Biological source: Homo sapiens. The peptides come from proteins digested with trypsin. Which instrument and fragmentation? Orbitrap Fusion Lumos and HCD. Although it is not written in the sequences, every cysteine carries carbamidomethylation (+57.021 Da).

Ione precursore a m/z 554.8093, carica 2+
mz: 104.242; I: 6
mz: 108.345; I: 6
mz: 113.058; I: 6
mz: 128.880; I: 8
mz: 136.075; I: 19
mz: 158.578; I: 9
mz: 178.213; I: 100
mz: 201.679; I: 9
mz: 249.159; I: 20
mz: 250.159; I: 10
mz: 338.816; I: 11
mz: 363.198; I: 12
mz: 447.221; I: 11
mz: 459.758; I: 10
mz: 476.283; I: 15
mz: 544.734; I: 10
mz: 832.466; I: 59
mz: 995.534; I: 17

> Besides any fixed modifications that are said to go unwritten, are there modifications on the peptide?
Yes, as follows: a diglycine remnant of ubiquitin on K4.

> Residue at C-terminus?
Arginine (R)

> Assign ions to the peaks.
363.198 [y3+ +TSR], 476.283 [y4+ +I], 832.466 [y6+ +NK[GG]], 995.534 [y7+ +Y], 249.159 [a2+], 136.075 [imm(Y)]

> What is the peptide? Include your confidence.
- LYNK[GG]ITSR, probability 0.99